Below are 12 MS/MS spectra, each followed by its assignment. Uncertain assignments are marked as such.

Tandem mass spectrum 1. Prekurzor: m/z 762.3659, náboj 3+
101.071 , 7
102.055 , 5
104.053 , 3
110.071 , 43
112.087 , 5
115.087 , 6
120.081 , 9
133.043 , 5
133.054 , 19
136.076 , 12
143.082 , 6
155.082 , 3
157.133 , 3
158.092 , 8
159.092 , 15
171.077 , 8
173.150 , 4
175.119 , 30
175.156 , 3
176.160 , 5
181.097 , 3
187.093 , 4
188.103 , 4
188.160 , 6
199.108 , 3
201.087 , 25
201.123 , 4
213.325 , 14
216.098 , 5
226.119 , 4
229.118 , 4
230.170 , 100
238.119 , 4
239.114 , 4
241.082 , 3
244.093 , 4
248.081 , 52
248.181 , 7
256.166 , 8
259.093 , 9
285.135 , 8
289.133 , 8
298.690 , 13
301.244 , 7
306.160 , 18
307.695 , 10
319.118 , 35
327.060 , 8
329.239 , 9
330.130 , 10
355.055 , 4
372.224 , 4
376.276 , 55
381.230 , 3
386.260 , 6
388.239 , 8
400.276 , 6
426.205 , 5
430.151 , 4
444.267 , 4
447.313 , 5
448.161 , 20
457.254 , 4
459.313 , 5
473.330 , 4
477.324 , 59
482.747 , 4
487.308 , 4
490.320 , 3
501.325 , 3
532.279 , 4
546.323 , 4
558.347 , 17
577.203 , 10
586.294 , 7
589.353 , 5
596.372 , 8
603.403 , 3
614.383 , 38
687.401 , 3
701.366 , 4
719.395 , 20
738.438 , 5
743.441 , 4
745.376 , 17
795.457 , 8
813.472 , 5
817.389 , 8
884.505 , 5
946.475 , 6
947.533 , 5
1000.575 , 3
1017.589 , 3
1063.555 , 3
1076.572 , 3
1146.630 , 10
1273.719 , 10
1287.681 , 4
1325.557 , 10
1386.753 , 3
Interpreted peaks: none
Top candidate: unidentified
Measured neutral mass: 2284.076 Da

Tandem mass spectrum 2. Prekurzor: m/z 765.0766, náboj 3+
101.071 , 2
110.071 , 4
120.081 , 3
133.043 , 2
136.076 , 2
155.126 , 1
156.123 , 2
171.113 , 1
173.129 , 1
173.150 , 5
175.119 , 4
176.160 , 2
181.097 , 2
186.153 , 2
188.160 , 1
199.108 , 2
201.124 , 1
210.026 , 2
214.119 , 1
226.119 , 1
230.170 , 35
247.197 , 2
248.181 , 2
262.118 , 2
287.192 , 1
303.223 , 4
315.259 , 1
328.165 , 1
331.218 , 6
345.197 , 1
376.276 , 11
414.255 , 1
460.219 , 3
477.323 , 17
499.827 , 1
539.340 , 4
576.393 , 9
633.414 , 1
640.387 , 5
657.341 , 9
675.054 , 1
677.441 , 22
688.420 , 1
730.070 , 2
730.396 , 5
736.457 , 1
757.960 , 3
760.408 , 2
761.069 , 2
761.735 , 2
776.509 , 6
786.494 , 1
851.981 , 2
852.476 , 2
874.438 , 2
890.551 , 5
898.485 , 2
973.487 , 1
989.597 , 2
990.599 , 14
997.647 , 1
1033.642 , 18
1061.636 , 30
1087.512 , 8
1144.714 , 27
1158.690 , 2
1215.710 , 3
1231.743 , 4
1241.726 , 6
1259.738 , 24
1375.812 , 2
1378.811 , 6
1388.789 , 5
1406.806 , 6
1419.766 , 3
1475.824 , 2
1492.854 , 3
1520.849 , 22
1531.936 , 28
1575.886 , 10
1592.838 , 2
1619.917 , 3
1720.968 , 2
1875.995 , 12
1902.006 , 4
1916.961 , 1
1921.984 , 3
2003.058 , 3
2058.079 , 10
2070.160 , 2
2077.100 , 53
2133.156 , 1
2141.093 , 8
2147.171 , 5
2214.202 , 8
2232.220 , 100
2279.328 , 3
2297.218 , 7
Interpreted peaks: none
Top candidate: no confident match
Measured neutral mass: 2292.208 Da

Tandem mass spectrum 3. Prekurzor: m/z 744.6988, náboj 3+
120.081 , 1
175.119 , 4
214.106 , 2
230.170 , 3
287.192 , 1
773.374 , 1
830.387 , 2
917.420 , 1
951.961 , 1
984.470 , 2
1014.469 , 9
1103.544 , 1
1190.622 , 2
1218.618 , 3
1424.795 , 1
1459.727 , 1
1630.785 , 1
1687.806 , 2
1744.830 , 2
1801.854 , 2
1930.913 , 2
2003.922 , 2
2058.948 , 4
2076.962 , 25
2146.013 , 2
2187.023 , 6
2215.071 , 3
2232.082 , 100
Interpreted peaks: none
Top candidate: unassigned
Measured neutral mass: 2231.075 Da

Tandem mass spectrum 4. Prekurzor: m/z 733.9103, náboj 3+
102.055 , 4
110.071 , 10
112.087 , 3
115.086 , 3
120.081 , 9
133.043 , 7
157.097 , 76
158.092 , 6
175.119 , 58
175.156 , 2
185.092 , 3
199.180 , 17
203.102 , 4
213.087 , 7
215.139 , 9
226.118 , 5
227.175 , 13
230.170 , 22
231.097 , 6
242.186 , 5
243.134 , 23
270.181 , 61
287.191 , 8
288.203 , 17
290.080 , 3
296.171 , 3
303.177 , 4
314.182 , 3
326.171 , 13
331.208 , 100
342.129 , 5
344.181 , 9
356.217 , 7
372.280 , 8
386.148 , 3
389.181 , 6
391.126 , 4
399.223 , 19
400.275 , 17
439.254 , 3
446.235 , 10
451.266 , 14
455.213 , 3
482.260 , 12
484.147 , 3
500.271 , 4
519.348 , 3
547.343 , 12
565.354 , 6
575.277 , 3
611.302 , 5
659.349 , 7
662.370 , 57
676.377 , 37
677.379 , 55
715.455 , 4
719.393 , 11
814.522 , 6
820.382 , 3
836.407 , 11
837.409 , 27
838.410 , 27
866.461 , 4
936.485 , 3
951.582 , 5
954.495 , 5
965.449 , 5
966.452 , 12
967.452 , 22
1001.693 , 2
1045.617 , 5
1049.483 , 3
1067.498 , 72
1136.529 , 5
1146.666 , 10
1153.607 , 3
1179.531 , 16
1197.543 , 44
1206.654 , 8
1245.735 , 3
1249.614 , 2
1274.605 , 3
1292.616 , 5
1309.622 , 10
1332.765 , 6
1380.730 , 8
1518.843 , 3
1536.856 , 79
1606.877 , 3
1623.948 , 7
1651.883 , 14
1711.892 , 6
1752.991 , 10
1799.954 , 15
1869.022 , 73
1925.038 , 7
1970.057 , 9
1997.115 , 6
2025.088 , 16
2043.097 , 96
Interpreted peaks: none
Top candidate: no peptide assigned
Measured neutral mass: 2198.709 Da

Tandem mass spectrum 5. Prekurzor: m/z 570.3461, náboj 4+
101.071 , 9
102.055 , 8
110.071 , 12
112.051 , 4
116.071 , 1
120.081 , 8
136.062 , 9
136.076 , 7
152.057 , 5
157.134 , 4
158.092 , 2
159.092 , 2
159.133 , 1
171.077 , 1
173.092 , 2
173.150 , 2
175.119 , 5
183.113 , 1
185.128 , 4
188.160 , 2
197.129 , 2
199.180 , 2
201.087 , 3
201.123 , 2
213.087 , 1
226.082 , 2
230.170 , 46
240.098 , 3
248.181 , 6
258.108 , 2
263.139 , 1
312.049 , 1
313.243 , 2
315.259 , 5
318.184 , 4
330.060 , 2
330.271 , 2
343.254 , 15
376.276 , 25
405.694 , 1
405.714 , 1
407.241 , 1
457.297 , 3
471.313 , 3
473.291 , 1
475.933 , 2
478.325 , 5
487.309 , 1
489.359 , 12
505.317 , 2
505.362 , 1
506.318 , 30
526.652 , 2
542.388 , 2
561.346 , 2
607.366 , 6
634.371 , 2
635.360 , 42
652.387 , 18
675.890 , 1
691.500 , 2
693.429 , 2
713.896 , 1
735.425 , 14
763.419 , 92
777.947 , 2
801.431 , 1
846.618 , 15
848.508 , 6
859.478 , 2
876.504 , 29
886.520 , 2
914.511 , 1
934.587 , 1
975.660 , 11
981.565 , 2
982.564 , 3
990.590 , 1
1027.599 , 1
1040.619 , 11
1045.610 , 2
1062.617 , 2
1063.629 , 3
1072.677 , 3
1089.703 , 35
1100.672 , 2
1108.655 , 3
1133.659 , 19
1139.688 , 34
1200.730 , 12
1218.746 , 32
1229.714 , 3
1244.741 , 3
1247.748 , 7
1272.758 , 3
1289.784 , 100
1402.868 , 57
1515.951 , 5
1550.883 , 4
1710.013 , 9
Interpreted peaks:
376.28  y1
489.36  y2
846.62  y3
975.66  y4
1089.70  y5
1218.75  y6
1289.78  y7
1402.87  y8
1515.95  y9
343.25  b1
506.32  b2
635.36  b3
763.42  b4
876.50  b5
1072.68  y5-NH3
1200.73  y6-H2O
1272.76  y7-NH3
693.43  y8-NH3++
859.48  b5-NH3
315.26  a1
478.33  a2
607.37  a3
735.43  a4
848.51  a5
1139.69  precursor++
157.13  int(LA-CO)
173.09  int(AE-CO)
185.13  int(LA)
201.09  int(AE)
240.10  int(EQ-H2O)
258.11  int(EQ)
487.31  int(EK(tmt))
101.07  immonium Q
102.06  immonium E
136.08  immonium Y
230.17  cleaved tag
Top candidate: (tmt)-LYEQILAENEK(tmt)LK(tmt) (99%)
PTMs: a TMT 6/10/11-plex tag on the N-terminus, a TMT 6/10/11-plex tag on K11 and a TMT 6/10/11-plex tag on K13 | Chemical formula: C96[13C]12H179N20[15N]3O29 | Precursor error: +0.0 ppm | Matched intensity: 76% | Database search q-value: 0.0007 | Measured neutral mass: 2277.355 Da

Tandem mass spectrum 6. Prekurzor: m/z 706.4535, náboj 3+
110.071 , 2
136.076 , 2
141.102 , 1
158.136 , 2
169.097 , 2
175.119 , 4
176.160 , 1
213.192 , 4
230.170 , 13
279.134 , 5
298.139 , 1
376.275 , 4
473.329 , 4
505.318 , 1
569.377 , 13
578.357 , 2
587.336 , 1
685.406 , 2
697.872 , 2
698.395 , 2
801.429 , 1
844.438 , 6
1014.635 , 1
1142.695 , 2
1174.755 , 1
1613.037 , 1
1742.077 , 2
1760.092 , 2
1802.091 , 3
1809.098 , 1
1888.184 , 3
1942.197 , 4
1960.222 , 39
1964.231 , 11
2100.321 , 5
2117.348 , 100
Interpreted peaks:
376.28  y1
505.32  y2
1174.76  y6
1014.64  b5
1142.70  b6
1613.04  b8
1742.08  b9
2117.35  precursor
230.17  cleaved tag
Top candidate: (tmt)-K(tmt)ENIAQLK(tmt)EK(tmt) (90%)
PTMs: a TMT 6/10/11-plex tag on the N-terminus, a TMT 6/10/11-plex tag on K1, a TMT 6/10/11-plex tag on K8 and a TMT 6/10/11-plex tag on K10 | Chemical formula: C84[13C]16H173N19[15N]4O25 | Precursor error: -0.2 ppm | Matched intensity: 50% | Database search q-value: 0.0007 | Measured neutral mass: 2116.339 Da

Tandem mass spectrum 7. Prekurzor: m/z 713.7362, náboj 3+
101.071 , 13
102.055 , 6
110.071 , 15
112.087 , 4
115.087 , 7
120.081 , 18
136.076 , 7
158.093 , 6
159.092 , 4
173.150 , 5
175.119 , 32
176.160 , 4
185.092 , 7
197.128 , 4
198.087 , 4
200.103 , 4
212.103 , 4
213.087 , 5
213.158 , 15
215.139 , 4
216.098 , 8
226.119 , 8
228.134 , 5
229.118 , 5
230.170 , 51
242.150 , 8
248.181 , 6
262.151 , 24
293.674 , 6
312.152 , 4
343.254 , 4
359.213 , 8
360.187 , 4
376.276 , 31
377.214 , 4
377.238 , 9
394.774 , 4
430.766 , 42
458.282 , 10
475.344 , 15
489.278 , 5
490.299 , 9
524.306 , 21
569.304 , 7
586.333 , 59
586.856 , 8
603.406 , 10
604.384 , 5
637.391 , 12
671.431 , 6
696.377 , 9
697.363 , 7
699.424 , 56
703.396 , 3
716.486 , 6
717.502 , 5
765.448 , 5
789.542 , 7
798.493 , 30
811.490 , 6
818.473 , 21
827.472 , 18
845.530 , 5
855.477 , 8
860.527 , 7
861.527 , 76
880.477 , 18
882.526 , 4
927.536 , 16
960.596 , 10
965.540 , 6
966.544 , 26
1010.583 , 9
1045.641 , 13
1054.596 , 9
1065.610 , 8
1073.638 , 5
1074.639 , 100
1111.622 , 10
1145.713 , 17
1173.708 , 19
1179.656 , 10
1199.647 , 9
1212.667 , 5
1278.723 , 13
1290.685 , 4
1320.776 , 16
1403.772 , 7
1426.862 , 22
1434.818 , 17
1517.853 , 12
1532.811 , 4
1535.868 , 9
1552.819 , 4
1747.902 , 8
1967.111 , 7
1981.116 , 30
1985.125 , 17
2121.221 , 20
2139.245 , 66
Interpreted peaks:
175.12  y1
489.28  y5
827.47  y8
1054.60  y11
1111.62  y12
1212.67  y13
359.21  b1
458.28  b2
699.42  b4
798.49  b5
927.54  b6
1199.65  b10
158.09  y1-NH3
696.38  y7-H2O
697.36  y7-NH3
1535.87  b13-H2O
671.43  a4
198.09  int(TGG-H2O)
212.10  int(PGG)
216.10  int(TGG)
228.13  int(GGL)
101.07  immonium Q
102.06  immonium E
112.09  immonium R-NH3
230.17  cleaved tag
Top candidate: (tmt)-EVQLVETGGGLIQPGGSLR (99%)
PTMs: a TMT 6/10/11-plex tag on the N-terminus | Chemical formula: C90[13C]4H160N25[15N]O30 | Precursor error: -1.4 ppm | Matched intensity: 25% | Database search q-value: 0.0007 | Measured neutral mass: 2138.187 Da

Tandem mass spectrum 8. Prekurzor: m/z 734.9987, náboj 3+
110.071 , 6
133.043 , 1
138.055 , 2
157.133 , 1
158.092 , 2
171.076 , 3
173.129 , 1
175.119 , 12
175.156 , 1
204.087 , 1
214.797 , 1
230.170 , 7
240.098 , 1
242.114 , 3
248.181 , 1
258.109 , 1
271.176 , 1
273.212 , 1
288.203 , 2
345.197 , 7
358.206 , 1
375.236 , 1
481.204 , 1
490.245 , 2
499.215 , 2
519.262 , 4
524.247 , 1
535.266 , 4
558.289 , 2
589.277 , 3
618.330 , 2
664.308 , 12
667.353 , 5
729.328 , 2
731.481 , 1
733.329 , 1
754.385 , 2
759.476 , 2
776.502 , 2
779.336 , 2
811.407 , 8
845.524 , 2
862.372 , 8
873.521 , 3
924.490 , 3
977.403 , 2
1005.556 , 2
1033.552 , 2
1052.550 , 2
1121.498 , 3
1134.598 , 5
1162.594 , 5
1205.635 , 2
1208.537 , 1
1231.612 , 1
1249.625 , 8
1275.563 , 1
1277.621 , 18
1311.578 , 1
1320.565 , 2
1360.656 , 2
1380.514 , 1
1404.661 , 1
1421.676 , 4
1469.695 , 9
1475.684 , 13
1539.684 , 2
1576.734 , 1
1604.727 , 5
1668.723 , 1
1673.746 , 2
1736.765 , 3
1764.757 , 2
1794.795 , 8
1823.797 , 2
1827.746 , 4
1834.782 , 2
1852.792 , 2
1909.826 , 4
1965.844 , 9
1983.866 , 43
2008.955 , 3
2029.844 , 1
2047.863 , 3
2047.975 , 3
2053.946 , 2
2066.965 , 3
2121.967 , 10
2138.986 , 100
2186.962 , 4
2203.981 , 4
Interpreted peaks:
175.12  y1
288.20  y2
375.24  y3
535.27  y4
664.31  y5
779.34  y6
345.20  b1
759.48  b3
873.52  b4
1033.55  b5
1162.59  b6
1277.62  b7
1539.68  b9
1668.72  b10
158.09  y1-NH3
271.18  y2-NH3
358.21  y3-NH3
862.37  y7-CH4SO
977.40  y8-CH4SO
1380.51  y11-CH4SO
1794.80  y13-CH4SO
1360.66  b8-CH4SO
1475.68  b9-CH4SO
1604.73  b10-CH4SO
1764.76  b11-CH4SO
731.48  a3
845.52  a4
1005.56  a5
1134.60  a6
1249.63  a7
729.33  precursor-NH3+++
133.04  immonium C(cam)
230.17  cleaved tag
Top candidate: (tmt)-DGK(tmt)NC(cam)EDM(ox)DEC(cam)SIR (99%)
PTMs: a TMT 6/10/11-plex tag on the N-terminus, a TMT 6/10/11-plex tag on K3, carbamidomethylation on C5, oxidation on M8 and carbamidomethylation on C11 | Chemical formula: C80[13C]8H145N23[15N]2O34S3 | Precursor error: -0.6 ppm | Matched intensity: 33% | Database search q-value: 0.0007 | Measured neutral mass: 2201.974 Da

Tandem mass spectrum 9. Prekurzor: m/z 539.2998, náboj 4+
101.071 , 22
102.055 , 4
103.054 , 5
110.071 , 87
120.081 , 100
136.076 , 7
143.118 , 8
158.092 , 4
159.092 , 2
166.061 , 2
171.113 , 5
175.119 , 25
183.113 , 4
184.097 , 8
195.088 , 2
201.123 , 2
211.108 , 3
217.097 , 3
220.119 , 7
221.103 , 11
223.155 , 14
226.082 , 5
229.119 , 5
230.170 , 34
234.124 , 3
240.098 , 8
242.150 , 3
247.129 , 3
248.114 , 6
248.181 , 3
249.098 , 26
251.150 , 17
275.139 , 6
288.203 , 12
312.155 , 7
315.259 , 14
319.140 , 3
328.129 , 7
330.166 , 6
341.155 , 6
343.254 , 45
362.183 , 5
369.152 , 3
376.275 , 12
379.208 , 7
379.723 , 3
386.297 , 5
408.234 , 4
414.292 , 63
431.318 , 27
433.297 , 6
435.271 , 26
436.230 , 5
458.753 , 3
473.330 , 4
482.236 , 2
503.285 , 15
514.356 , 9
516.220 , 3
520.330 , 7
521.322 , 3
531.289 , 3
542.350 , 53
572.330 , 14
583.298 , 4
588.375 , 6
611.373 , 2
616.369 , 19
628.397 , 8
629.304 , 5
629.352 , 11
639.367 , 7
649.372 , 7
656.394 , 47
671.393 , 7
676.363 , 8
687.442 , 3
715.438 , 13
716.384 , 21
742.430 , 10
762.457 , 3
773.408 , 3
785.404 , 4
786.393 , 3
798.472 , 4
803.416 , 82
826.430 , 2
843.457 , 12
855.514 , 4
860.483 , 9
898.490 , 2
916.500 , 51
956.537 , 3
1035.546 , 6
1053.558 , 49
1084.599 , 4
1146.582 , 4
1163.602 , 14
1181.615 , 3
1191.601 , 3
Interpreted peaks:
175.12  y1
288.20  y2
435.27  y3
572.33  y4
629.35  y5
716.38  y6
803.42  y7
916.50  y8
458.75  y8++
1053.56  y9
1181.62  y10
676.36  y12++
343.25  b1
414.29  b2
542.35  b3
656.39  b4
860.48  b6
158.09  y1-NH3
785.40  y7-H2O
786.39  y7-NH3
898.49  y8-H2O
1035.55  y9-H2O
1163.60  y10-H2O
639.37  b4-NH3
843.46  b6-NH3
956.54  b7-NH3
1084.60  b8-NH3
315.26  a1
386.30  a2
514.36  a3
628.40  a4
143.12  int(GL-CO)
171.11  int(GL)
183.11  int(LS-H2O)
195.09  int(GH)
201.12  int(LS)
223.16  int(HL-CO)
242.15  int(LQ)
251.15  int(HL)
319.14  int(NFG)
369.15  int(SSGH)
379.21  int(LQH)
436.23  int(GLQH)
101.07  immonium Q
110.07  immonium H
120.08  immonium F
230.17  cleaved tag
Top candidate: (tmt)-IAQNFGLQHLSSGHFLR (99%)
PTMs: a TMT 6/10/11-plex tag on the N-terminus | Chemical formula: C95[13C]4H153N28[15N]O25 | Precursor error: +0.2 ppm | Matched intensity: 74% | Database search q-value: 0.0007 | Measured neutral mass: 2153.170 Da

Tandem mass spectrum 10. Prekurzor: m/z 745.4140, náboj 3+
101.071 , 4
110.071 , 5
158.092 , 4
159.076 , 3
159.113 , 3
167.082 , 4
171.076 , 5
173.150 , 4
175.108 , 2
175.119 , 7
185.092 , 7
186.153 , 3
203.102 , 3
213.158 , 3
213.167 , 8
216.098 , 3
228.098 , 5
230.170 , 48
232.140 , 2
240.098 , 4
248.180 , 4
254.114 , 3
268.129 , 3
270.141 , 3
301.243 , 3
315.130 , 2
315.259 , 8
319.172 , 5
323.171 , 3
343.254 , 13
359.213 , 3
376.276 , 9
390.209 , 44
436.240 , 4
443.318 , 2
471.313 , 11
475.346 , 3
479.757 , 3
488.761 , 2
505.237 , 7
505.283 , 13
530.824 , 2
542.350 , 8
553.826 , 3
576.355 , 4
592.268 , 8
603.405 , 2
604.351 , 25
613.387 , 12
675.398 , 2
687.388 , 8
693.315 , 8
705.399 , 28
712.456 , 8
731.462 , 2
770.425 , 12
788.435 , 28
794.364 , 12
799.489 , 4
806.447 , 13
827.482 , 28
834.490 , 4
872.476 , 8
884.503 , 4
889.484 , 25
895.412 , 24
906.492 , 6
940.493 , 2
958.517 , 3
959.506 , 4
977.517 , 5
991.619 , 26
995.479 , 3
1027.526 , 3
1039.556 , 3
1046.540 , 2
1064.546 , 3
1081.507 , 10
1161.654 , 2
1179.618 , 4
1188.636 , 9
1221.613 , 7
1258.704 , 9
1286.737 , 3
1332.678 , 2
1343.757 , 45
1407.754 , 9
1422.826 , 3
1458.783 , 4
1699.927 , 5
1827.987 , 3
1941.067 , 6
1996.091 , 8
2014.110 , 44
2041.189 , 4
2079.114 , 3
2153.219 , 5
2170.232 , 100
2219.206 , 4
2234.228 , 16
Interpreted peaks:
991.62  y4
553.83  y5++
1407.75  y8
343.25  b1
471.31  b2
542.35  b3
613.39  b4
712.46  b5
827.48  b6
884.50  b7
1286.74  y7-CH4SO
1343.76  y8-CH4SO
1458.78  y9-CH4SO
1699.93  y12-CH4SO
1827.99  y13-CH4SO
1179.62  b10-CH4SO
315.26  a1
443.32  a2
799.49  a6
2234.23  precursor
101.07  immonium Q
230.17  cleaved tag
Top candidate: (tmt)-LQAAVDGPM(ox)DK(tmt)K(tmt)EE (90%)
PTMs: a TMT 6/10/11-plex tag on the N-terminus, oxidation on M9, a TMT 6/10/11-plex tag on K11 and a TMT 6/10/11-plex tag on K12 | Chemical formula: C88[13C]12H167N20[15N]3O31S | Precursor error: -1.4 ppm | Matched intensity: 29% | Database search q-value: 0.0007 | Measured neutral mass: 2233.220 Da

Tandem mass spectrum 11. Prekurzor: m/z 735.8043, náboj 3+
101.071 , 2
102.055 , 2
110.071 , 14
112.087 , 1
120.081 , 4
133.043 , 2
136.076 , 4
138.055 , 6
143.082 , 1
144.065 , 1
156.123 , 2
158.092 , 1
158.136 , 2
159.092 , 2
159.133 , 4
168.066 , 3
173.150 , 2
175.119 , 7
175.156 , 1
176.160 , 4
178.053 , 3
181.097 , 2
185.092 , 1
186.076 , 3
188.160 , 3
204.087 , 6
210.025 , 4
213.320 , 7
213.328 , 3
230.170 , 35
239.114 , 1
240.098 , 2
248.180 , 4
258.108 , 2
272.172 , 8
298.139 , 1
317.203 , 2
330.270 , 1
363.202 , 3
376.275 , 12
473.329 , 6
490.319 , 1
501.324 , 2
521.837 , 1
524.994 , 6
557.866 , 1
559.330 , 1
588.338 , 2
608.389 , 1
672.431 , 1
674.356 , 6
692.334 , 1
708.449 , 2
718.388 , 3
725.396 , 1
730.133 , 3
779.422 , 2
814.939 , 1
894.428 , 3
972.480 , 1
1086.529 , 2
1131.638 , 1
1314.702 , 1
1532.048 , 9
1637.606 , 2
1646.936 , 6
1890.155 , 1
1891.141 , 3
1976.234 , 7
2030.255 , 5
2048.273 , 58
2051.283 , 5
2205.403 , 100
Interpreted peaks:
376.28  y1
1532.05  y7
317.20  b1
559.33  b3
674.36  b4
730.13  precursor-NH3+++
2205.40  precursor
102.06  immonium E
230.17  cleaved tag
Top candidate: (tmt)-SLEDLK(tmt)LK(tmt)NTK(tmt) (90%)
PTMs: a TMT 6/10/11-plex tag on the N-terminus, a TMT 6/10/11-plex tag on K6, a TMT 6/10/11-plex tag on K8 and a TMT 6/10/11-plex tag on K11 | Chemical formula: C88[13C]16H181N19[15N]4O27 | Precursor error: -0.2 ppm | Matched intensity: 41% | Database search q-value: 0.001 | Measured neutral mass: 2204.391 Da

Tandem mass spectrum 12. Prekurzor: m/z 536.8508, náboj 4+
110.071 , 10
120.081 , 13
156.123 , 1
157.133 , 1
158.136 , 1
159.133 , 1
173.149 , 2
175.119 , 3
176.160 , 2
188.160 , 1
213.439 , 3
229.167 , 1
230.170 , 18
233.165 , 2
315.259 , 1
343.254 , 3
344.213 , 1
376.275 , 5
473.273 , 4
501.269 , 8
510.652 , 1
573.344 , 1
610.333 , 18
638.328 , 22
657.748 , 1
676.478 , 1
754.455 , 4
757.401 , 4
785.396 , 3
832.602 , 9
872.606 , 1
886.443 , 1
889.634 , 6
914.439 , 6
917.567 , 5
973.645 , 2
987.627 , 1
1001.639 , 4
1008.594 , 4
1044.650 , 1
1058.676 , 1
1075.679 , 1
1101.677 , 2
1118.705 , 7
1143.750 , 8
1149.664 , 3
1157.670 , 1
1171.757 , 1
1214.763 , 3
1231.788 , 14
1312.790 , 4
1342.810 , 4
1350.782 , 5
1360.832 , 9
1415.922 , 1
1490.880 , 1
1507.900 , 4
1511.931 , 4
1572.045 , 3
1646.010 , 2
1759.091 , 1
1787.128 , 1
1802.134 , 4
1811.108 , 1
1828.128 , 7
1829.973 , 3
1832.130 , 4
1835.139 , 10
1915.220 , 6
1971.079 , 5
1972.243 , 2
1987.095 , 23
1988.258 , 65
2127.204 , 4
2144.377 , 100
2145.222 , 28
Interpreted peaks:
376.28  y1
832.60  y3
1143.75  y6
1572.05  y8
1802.13  y10
343.25  b1
573.34  b3
1001.64  b5
1312.79  b8
315.26  a1
973.65  a5
2144.38  precursor
230.17  cleaved tag
Top candidate: (tmt)-LTEAK(tmt)PVDK(tmt)VK(tmt) (90%)
PTMs: a TMT 6/10/11-plex tag on the N-terminus, a TMT 6/10/11-plex tag on K5, a TMT 6/10/11-plex tag on K9 and a TMT 6/10/11-plex tag on K11 | Chemical formula: C87[13C]16H178N18[15N]4O25 | Precursor error: -0.5 ppm | Matched intensity: 31% | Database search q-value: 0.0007 | Measured neutral mass: 2143.374 Da

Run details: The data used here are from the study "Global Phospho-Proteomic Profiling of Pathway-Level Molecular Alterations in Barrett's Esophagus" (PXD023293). The sample derives from Homo sapiens. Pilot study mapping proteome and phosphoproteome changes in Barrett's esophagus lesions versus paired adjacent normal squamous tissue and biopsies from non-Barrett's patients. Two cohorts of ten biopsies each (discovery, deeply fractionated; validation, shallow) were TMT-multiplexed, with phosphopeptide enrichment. Peptides were produced with trypsin as the protease. Instrument used: Q Exactive HF-X. Processing: isotope clusters collapsed and converted to charge 1; other peaks left as measured.